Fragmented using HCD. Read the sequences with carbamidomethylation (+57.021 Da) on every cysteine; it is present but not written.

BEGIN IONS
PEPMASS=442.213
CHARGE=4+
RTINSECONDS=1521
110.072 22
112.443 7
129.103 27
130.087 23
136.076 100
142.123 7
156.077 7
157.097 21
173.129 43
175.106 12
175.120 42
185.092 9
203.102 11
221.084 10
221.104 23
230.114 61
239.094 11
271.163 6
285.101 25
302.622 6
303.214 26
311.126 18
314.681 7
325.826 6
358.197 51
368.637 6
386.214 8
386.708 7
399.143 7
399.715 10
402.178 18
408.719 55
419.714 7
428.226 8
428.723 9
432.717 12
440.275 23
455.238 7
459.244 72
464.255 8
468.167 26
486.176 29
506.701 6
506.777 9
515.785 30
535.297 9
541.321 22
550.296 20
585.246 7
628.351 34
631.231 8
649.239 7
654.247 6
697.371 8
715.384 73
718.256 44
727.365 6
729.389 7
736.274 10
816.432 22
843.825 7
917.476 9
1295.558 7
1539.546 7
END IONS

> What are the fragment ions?
Imm-H 110.07
Imm-Y 136.08
int(TT-CO) 175.11
y1 175.12
int(TT-H2O) 185.09
int(TT) 203.10
b2-CH4SO 221.10
y4++ 271.16
b2 285.10
y2 303.21
y5++ 314.68
y6++ 358.20
b7++ 368.64
b4 399.14
y7-H2O++ 399.72
y7++ 408.72
y3 440.28
y8++ 459.24
b5-H2O 468.17
b5 486.18
y9-H2O++ 506.78
y9++ 515.79
y4 541.32
y10-H2O++ 550.30
y5 628.35
b6-H2O 631.23
b6 649.24
y6-H2O 697.37
y6 715.38
b7-H2O 718.26
b7 736.27
y7 816.43
y8 917.48

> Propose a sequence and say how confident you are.
M[Oxidation]HGGSYSLTTSSTHKR
Confidence: high
Runners-up: -

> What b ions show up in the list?
b2, b4, b5, b6 and b7.

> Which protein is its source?
Ras-related protein Rab-40B (RAB40B, Q12829), residues 236 to 251.

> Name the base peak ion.
The peak at m/z 136.076 is Imm-Y: the immonium ion of tyrosine.